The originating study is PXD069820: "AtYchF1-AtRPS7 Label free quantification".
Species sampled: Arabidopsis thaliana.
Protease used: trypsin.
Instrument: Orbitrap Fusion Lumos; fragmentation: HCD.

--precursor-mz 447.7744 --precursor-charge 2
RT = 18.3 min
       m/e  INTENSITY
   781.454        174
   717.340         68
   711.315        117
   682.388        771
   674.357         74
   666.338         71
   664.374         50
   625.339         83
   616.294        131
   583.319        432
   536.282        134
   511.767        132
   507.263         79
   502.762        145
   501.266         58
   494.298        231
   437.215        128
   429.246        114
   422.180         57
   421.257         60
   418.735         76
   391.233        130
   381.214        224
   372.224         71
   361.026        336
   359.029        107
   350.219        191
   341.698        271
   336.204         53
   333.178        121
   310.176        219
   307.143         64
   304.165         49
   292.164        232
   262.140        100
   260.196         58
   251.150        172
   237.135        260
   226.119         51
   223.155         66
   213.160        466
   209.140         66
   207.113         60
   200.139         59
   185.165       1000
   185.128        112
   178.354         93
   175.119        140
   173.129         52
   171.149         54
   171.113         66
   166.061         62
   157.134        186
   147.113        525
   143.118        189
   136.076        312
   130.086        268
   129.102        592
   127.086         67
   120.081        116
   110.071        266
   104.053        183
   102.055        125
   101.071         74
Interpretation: LVVHLADK, probability 0.99
Molecular formula: C41H71N11O11; Monoisotopic mass: 893.5335 Da; Bonds covered: 6 of 7; Neutral mass: 893.534 Da; Order not shown by the fragments: H4-L5
Annotated peaks:
110.071  immonium H
129.102  y1-H2O
130.086  y1-NH3
147.113  y1
157.134  int LA-CO
185.128  int LA
185.165  a2
209.140  int VH-CO
213.160  b2
223.155  int HL-CO
237.135  int VH
251.150  int HL
262.140  y2
292.164  y5^2
333.178  y3
336.204  int VVH
341.698  y6^2
350.219  int VHL
391.233  y7^2
421.257  int VHLA
437.215  int HLAD
583.319  y5
664.374  y6-H2O
682.388  y6
781.454  y7